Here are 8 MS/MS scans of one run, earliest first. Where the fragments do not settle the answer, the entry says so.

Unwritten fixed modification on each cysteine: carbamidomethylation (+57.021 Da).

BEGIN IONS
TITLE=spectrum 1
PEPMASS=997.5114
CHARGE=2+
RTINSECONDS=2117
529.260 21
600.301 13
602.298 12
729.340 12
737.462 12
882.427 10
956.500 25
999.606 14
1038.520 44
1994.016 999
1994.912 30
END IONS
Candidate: SAVAAEAEKVGVETLYSGGR
Chance of being right: 90%
Calculated mass: 1993.0116 Da
Explained intensity: 94%
Bond coverage: 5 of 19
From protein: Stomatin/prohibitin-related protein (CCNA_02619, A0A0H3CA87)
Residues the ladder does not order: S1-E6, K9-V10, G11-V12, E13-R20
Matched peaks: b6 (529.260); b7 (600.301); b8 (729.340); y8 (882.427); b10 (956.500); y10 (1038.520); precursor (1994.016)

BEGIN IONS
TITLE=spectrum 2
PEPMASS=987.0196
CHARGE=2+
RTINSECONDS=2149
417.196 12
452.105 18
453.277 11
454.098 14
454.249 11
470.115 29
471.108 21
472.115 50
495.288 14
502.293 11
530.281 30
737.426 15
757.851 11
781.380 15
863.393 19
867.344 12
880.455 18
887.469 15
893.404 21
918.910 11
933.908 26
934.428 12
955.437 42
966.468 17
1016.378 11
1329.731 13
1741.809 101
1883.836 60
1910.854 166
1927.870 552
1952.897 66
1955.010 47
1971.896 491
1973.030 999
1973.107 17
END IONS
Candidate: LSSELNHVQEVLEGYKK
Chance of being right: 90%
Calculated mass: 1972.0266 Da
Explained intensity: 38%
Bond coverage: 7 of 16
Residues the ladder does not order: L1-E4, Q9-V11, L12-E13, G14-K17
Matched peaks: b4 (417.196); y4 (495.288); b5 (530.281); y6 (737.426); b7 (781.380); b8 (880.455); y11 (1329.731); precursor (1973.030)

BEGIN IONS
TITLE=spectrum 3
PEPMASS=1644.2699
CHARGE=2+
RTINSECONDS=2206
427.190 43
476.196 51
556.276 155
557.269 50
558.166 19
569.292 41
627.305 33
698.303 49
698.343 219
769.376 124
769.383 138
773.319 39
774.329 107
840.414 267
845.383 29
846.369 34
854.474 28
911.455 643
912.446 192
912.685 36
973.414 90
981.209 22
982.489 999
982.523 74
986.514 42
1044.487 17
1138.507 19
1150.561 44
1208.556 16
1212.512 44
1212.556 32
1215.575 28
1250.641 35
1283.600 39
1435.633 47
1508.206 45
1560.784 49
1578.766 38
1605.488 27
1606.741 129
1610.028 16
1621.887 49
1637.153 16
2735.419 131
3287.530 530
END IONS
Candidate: AAAAEAAAAAAAAPAVEEAPAEEAPAAEAPAEEAAEG
Chance of being right: 90%
Calculated mass: 3286.5113 Da
Explained intensity: 57%
Bond coverage: 13 of 36
From protein: Small ribosomal subunit protein bS16 (rpsP, B8GVS9)
Residues the ladder does not order: A1-A7, P14-A15, V16-A19, P20-A24, P25-A27, E28-A29, P30-E32, E33-G37
Matched peaks: y5 (476.196); b7 (556.276); b8 (627.305); b9 (698.343); b10 (769.383); y8 (773.319); b11 (840.414); b12 (911.455); y10 (973.414); b13 (982.489); b15 (1150.561); y13 (1212.556); b19-H2O (1560.784); b19 (1578.766)

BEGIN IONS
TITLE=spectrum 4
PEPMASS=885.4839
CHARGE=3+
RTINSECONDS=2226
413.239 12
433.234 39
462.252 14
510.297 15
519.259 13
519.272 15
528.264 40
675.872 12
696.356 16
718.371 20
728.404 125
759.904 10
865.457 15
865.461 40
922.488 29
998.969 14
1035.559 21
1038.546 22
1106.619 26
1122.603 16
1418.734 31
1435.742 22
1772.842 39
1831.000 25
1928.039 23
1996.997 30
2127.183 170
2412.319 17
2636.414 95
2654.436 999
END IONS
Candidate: ELGLDPAKVNVNGGAIAIGHPIGASGAR
Chance of being right: 90%
Calculated mass: 2653.4300 Da
Explained intensity: 84%
Bond coverage: 12 of 27
From protein: Acetyl-CoA acetyltransferase (CCNA_00544, A0A0H3C5Q0)
Residues the ladder does not order: E1-L2, G3-L4, P6-A7, V9-V11, N12-A15, P21-R28
Matched peaks: b4 (413.239); y9++ (433.234); b5 (528.264); b7 (696.356); b15++ (718.371); y8 (728.404); y17++ (759.904); y9 (865.461); y10 (922.488); y11 (1035.559); y12 (1106.619); b15-NH3 (1418.734); b15 (1435.742); y20 (1831.000); y23 (2127.183); y26 (2412.319); precursor (2654.436)

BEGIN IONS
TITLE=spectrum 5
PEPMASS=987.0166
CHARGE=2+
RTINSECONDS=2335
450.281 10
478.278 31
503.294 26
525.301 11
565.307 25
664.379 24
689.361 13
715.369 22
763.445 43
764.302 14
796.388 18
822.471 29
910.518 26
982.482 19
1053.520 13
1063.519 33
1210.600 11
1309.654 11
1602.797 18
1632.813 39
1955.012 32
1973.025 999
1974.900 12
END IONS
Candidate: IGAVHSVVFGGFSPDSIAGR
Chance of being right: 90%
Calculated mass: 1972.0167 Da
Explained intensity: 87%
Bond coverage: 8 of 19
From protein: Acetyl-coenzyme A synthetase (acsA, Q9A2I0)
Residues the ladder does not order: I1-V4, G10-S13, P14-D15, S16-R20
Matched peaks: a5 (450.281); b5 (478.278); y5 (503.294); b6 (565.307); b7 (664.379); y7 (715.369); b8 (763.445); b9 (910.518); y11 (1063.519); y13 (1309.654); y16 (1632.813); precursor (1973.025)

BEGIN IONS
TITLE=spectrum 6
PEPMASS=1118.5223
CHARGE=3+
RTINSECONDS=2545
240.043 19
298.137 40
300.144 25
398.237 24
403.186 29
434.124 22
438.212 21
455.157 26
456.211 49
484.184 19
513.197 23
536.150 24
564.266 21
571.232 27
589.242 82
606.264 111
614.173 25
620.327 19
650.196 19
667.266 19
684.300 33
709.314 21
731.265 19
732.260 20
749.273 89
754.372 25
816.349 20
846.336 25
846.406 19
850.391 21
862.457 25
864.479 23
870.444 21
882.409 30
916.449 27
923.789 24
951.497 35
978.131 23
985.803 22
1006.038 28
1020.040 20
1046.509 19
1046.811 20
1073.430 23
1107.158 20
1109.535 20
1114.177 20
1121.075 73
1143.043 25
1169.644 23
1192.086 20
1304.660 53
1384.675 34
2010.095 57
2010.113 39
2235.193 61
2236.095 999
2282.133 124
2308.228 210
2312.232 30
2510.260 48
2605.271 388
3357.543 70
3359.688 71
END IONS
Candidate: DTVSADCPPEPM[Oxidation]NAEDPLFILYTSGSTGKPK
Chance of being right: 60%
Other contenders: something else (40%)
Matched peaks: b3-H2O (298.137); b4 (403.186); b5-H2O (456.211); CPPE internal (484.184); b6-H2O (571.232); b6 (589.242); b7-H2O (731.265); b7 (749.273); b8 (846.336); y9 (862.457); y21 (2282.133); y24 (2605.271)

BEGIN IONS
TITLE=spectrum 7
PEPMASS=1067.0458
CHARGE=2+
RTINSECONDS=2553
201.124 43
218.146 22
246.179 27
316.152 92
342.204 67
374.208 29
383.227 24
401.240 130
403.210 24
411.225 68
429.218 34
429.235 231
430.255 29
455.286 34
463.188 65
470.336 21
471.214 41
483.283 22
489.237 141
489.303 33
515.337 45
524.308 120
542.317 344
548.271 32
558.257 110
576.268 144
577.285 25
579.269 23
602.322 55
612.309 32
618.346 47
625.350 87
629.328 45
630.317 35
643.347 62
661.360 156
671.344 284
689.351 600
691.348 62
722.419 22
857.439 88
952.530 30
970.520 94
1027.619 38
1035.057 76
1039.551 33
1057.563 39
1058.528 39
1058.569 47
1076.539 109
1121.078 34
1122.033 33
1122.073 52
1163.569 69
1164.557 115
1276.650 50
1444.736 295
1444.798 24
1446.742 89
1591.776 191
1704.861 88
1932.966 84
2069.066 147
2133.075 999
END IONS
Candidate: SIDILM[Oxidation]PALSPTMEEGTLAK
Chance of being right: 99%
Calculated mass: 2132.0745 Da
Explained intensity: 74%
Bond coverage: 11 of 19
From protein: Acetyltransferase component of pyruvate dehydrogenase complex (CCNA_01803, A0A0H3C893)
Residues the ladder does not order: S1-I2, P7-A8, P11-E14, G16-L18, A19-K20
Matched peaks: b2 (201.124); y2 (218.146); b3 (316.152); IDI internal (342.204); a4 (401.240); b4-H2O (411.225); LM[Oxidation]PA internal (429.218); b4 (429.235); IDIL internal (455.286); DILM[Oxidation] internal (489.237); y5 (489.303); b5-H2O (524.308); b5 (542.317); y6 (618.346); y12-NH3++ (630.317); a6 (661.360); b6-H2O (671.344); b6 (689.351); b8 (857.439); b9-H2O (952.530); b9 (970.520); b10-H2O (1039.551); b10 (1057.563); precursor-NH3++ (1058.528); b10 isotope (1058.569); y10 (1076.539); y11 (1163.569); y12 (1276.650); y14 (1444.736); y15 (1591.776); y16 (1704.861); y18 (1932.966); precursor (2133.075)

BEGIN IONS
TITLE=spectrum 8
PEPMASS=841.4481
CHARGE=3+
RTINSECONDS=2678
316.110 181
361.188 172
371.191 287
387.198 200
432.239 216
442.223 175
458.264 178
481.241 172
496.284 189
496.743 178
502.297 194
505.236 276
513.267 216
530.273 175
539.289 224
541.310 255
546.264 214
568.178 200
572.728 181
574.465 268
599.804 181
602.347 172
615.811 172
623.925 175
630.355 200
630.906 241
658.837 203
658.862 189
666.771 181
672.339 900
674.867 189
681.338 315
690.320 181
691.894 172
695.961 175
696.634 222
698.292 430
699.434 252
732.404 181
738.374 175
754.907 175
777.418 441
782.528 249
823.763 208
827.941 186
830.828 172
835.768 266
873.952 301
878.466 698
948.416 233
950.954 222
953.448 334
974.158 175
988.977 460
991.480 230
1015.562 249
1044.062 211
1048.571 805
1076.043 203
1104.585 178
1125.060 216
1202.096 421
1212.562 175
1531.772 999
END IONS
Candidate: KDLGYSQQALADALGLTFQQVQK
Chance of being right: 90%
Calculated mass: 2521.3177 Da
Explained intensity: 34%
Bond coverage: 8 of 22
From protein: HipB-family transcriptional regulator (CCNA_02755, A0A0H3CBD7)
Residues the ladder does not order: K1-A9, L10-A13, Q20-K23
Matched peaks: ALAD internal (371.191); y8++ (496.284); y4 (502.297); TFQQ internal (505.236); y5 (630.355); b13-H2O++ (672.339); b13++ (681.338); y6 (777.418); precursor-NH3+++ (835.768); y7 (878.466); b9 (991.480); y9 (1048.571); b15 (1531.772)

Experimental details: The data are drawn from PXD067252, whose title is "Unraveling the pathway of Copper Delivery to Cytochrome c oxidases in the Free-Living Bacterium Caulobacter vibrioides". Species sampled: Caulobacter vibrioides NA1000. Sample details: strain: NA1000; material: whole cells. Proteins were digested with trypsin. The instrument in this experiment was timsTOF Pro.